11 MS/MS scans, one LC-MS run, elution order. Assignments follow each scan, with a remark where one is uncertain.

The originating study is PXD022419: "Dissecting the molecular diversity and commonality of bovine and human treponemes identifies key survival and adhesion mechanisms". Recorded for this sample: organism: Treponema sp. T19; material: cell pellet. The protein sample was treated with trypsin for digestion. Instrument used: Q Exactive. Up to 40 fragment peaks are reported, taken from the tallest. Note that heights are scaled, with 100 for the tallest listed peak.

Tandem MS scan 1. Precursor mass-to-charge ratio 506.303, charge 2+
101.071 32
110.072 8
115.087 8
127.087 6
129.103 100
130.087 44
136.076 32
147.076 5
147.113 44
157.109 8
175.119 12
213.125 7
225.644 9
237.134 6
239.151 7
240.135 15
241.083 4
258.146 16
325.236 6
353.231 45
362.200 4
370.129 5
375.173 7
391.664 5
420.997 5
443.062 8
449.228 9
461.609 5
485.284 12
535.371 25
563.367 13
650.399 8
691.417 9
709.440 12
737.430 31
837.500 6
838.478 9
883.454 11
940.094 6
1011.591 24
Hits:
  RPVPISSQK | 99%
Calculated monoisotopic mass: 1010.5873 Da
Share of listed intensity explained: 70%
Bonds covered: 6 of 8
Protein match: Ketosynthase family 3 (KS3) domain-containing protein (HMPREF9195_00727, A0AA87NND1)
Stretches of unproven order: R1-V3
Ions assigned: 101.071 Q immonium, 129.103 y(1)-18, 130.087 y(1)-17, 147.113 y(1), 225.644 b(4)(2+), 237.134 b(2)-17, 258.146 y(2)-17, 325.236 a(3), 353.231 b(3), 362.200 y(3), 449.228 y(4), 535.371 a(5), 563.367 b(5), 650.399 b(6), 709.440 a(7), 737.430 b(7), 838.478 y(8)-17, 1011.591 parent

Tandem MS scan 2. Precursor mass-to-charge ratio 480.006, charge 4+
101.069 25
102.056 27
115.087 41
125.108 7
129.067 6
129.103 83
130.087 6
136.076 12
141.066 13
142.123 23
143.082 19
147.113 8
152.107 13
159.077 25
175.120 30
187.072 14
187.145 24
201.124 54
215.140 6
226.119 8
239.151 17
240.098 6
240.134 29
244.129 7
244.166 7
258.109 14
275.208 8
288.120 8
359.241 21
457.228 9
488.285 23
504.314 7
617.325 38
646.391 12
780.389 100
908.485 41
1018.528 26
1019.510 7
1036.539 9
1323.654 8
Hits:
  AADIVDKAEQTEAATQKK | 90%
Calculated monoisotopic mass: 1915.9851 Da
Share of listed intensity explained: 27%
Bonds covered: 6 of 17
Protein match: Flagellar assembly protein FliH (HMPREF9195_02250, A0AA87TE16)
Stretches of unproven order: I4-E12, T15-Q16
Ions assigned: 102.056 E immonium, 115.087 a(2), 129.103 y(1)-18, 130.087 y(1)-17, 143.082 b(2), 147.113 y(1), 240.098 b(3)-18, 258.109 b(3), 275.208 y(2), 504.314 y(4), 646.391 y(6)
Probably mixed in: LTGEQKYEEALR (3+), giving 175.120 y(1), 215.140 b(2), 359.241 y(3), 488.285 y(4), 617.325 y(5), 780.389 y(6), 908.485 y(7), 1036.539 y(8), 1323.654 y(11)

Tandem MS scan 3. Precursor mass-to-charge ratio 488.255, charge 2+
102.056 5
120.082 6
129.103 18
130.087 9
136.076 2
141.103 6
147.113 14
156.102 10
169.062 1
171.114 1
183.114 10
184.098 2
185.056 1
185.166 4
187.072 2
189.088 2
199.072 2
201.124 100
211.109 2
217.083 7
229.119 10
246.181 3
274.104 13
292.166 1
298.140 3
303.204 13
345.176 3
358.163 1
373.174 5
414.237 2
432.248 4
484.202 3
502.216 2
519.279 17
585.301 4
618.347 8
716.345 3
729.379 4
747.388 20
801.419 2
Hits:
  DIEVSEGVK | 99%
Calculated monoisotopic mass: 974.4920 Da
Share of listed intensity explained: 80%
Bonds covered: 7 of 8
Protein match: Large ribosomal subunit protein bL25 (rplY, A0AA87TEQ7)
Stretches of unproven order: D1-I2
Ions assigned: 102.056 E immonium, 129.103 y(1)-18, 130.087 y(1)-17, 147.113 y(1), 169.062 internal EG-18, 187.072 internal EG, 189.088 internal SE-28, 199.072 internal SE-18, 201.124 a(2), 211.109 b(2)-18, 217.083 internal SE, 229.119 b(2), 246.181 y(2), 274.104 internal SEG, 303.204 y(3), 358.163 b(3), 373.174 internal VSEG, 414.237 y(4)-18, 432.248 y(4), 519.279 y(5), 618.347 y(6), 729.379 y(7)-18, 747.388 y(7)

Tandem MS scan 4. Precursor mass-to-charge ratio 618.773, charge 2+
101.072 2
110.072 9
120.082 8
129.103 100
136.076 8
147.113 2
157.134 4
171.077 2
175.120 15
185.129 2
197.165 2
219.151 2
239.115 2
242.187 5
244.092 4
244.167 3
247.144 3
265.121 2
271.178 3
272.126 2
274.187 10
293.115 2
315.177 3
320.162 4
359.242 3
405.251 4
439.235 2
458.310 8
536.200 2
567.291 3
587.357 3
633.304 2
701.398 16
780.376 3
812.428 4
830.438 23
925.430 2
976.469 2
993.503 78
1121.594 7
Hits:
  MGMHFTAC(cam)GPK | 90%
Calculated monoisotopic mass: 1235.5250 Da
Share of listed intensity explained: 35%
Bonds covered: 4 of 10
Protein match: Ornithine carbamoyltransferase (HMPREF9195_01151, A0AA87TEX5)
Stretches of unproven order: M1-H4, T6-G9
Ions assigned: 110.072 H immonium, 120.082 F immonium, 129.103 y(1)-18, 147.113 y(1), 244.167 y(2), 633.304 y(6), 780.376 y(7)

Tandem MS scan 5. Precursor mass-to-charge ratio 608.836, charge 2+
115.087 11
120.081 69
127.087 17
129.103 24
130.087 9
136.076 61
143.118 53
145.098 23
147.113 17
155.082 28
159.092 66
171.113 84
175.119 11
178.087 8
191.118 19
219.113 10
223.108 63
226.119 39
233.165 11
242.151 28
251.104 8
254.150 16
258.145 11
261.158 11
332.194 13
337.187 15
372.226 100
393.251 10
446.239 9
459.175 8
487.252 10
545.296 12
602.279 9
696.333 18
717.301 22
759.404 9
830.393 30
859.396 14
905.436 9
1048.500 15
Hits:
  GPVVFTAPTAEK | 90%
Calculated monoisotopic mass: 1215.6499 Da
Share of listed intensity explained: 20%
Bonds covered: 4 of 11
Protein match: Oxaloacetate decarboxylase alpha subunit (HMPREF9195_00923, A0AA87TF37)
Stretches of unproven order: G1-P2, V4-A7, P8-E11
Ions assigned: 120.081 F immonium, 127.087 a(2), 129.103 y(1)-18, 130.087 y(1)-17, 147.113 y(1), 155.082 b(2), 254.150 b(3), 258.145 y(2)-18, 545.296 y(5)
Probably mixed in: VAAFLDDDPQK (2+), giving 171.113 b(2), 242.151 b(3), 372.226 y(3), 487.252 y(4), 602.279 y(5), 717.301 y(6), 830.393 y(7), 1048.500 y(9)

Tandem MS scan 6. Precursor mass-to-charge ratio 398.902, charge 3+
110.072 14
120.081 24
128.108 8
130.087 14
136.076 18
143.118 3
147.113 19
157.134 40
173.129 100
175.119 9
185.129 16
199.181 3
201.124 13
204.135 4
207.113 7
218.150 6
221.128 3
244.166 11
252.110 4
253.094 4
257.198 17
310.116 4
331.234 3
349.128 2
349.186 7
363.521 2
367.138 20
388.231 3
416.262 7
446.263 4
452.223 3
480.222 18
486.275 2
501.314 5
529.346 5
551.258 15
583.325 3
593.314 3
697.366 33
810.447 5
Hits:
  SLLAIGGHDLAK | 99%
Calculated monoisotopic mass: 1193.6768 Da
Share of listed intensity explained: 64%
Bonds covered: 8 of 11
Protein match: B3/B4 tRNA-binding domain-containing protein (HMPREF9195_00826, A0AA87NMK3)
Stretches of unproven order: S1-L2, L3-A4
Ions assigned: 110.072 H immonium, 130.087 y(1)-17, 147.113 y(1), 157.134 internal LA-28, 173.129 a(2), 185.129 internal LA, 201.124 b(2), 218.150 y(2), 252.110 internal GGH, 253.094 internal HD, 310.116 internal GHD, 331.234 y(3), 349.186 y(7)(2+), 367.138 internal GGHD, 446.263 y(4), 583.325 y(5), 697.366 y(7), 810.447 y(8)

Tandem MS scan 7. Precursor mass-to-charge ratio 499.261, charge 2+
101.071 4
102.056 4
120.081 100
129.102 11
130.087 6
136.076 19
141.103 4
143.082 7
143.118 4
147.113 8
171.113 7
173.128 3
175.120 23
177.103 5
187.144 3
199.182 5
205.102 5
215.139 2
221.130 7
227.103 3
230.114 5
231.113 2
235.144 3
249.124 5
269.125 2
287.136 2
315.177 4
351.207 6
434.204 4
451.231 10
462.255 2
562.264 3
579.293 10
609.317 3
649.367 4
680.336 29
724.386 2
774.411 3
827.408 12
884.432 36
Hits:
  LGFTQFER | 99%
Calculated monoisotopic mass: 996.5029 Da
Share of listed intensity explained: 71%
Bonds covered: 6 of 7
Protein match: ArgE/DapE family peptidase (HMPREF9195_02074, A0AA87TE75)
Stretches of unproven order: F6-E7
Ions assigned: 101.071 Q immonium, 102.056 E immonium, 120.081 F immonium, 143.118 a(2), 171.113 b(2), 175.120 y(1), 221.130 internal FT-28, 230.114 internal TQ, 231.113 internal FT-18, 249.124 internal FT, 287.136 y(2)-17, 434.204 y(3)-17, 451.231 y(3), 562.264 y(4)-17, 579.293 y(4), 680.336 y(5), 827.408 y(6), 884.432 y(7)

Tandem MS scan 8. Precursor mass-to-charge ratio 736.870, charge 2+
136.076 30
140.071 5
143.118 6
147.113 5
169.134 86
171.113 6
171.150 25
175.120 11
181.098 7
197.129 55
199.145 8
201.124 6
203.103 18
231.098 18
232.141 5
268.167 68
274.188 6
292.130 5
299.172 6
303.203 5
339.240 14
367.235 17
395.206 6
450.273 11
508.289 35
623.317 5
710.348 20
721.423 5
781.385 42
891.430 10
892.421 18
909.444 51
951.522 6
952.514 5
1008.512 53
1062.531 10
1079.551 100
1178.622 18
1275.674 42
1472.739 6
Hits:
  TEYQTEGTIFGVK | 90%
Calculated monoisotopic mass: 1471.7195 Da
Share of listed intensity explained: 12%
Bonds covered: 6 of 12
Protein match: 4Fe-4S ferredoxin-type domain-containing protein (HMPREF9195_02062, A0AA87TFS3)
Stretches of unproven order: T1-E2, Y3-Q4, T5-E6, G7-I9, G11-V12
Ions assigned: 136.076 Y immonium, 147.113 y(1), 203.103 a(2), 231.098 b(2), 303.203 y(3), 450.273 y(4), 721.423 y(7), 951.522 y(9), 1472.739 parent
Probably mixed in: VVPVAVQASDIYGR (2+), giving 175.120 y(1), 199.145 b(2), 232.141 y(2), 395.206 y(3), 508.289 y(4), 623.317 y(5), 710.348 y(6), 781.385 y(7), 909.444 y(8), 1008.512 y(9), 1079.551 y(10), 1178.622 y(11), 1275.674 y(12)

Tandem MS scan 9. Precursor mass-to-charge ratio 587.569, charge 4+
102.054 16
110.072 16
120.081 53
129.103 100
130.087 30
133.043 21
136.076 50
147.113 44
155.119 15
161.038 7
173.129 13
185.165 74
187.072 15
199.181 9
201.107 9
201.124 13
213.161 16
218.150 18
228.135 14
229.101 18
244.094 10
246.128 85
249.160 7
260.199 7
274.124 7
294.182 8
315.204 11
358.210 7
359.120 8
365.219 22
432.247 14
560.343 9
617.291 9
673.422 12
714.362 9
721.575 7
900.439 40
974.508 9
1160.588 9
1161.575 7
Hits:
  VILNEDVKYLGEEGDIKDVAK | 90%
Calculated monoisotopic mass: 2346.2319 Da
Share of listed intensity explained: 50%
Bonds covered: 8 of 20
Protein match: Large ribosomal subunit protein bL9 (rplI, A0AA87NP64)
Stretches of unproven order: V1-I2, L3-L10, G11-E12, E13-D15, D18-V19
Ions assigned: 102.054 E immonium, 129.103 y(1)-18, 130.087 y(1)-17, 136.076 Y immonium, 147.113 y(1), 185.165 a(2), 201.124 y(2)-17, 213.161 b(2), 218.150 y(2), 359.120 internal NED, 432.247 y(4), 560.343 y(5), 673.422 y(6), 974.508 y(9), 1160.588 y(11)

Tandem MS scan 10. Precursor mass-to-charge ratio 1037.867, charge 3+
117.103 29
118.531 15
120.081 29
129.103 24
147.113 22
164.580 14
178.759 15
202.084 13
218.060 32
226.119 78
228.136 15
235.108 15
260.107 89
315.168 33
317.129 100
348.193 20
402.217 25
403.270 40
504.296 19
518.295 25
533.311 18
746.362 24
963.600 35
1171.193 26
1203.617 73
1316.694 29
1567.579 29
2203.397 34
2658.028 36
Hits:
  VC(cam)GISFISNLAAGMSSSLLSEQEVLDAGKK | 60%
Ions assigned: 120.081 F immonium, 129.103 y(1)-18, 147.113 y(1), 202.084 internal SN, 218.060 internal C(cam)G, 228.136 internal NL, 235.108 internal SF, 260.107 b(2), 315.168 internal ISN, 317.129 b(3), 348.193 internal ISF, 403.270 y(4), 518.295 y(5), 1203.617 y(11)

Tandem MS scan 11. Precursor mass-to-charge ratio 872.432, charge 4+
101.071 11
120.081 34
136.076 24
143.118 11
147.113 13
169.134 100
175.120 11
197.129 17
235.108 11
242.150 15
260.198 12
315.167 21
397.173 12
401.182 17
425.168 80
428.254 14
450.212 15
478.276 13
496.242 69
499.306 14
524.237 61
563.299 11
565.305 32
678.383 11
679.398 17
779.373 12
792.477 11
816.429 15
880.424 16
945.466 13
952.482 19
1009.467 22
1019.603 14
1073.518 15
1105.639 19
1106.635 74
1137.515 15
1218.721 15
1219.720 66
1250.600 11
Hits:
  GLNQASTNASNGISFIQVAEAYLQETTDIM(ox)QR | 90%
Calculated monoisotopic mass: 3485.6733 Da
Share of listed intensity explained: 24%
Bonds covered: 8 of 31
Protein match: Flagellin (HMPREF9195_00384, A0AA87NTH9)
Stretches of unproven order: G1-Y22, T27-D28, M30-Q31
Ions assigned: 101.071 Q immonium, 120.081 F immonium, 136.076 Y immonium, 143.118 a(2), 175.120 y(1), 450.212 y(3), 563.299 y(4), 779.373 y(6), 816.429 y(7)-64, 880.424 y(7), 945.466 y(8)-64, 1009.467 y(8), 1073.518 y(9)-64, 1137.515 y(9), 1250.600 y(10)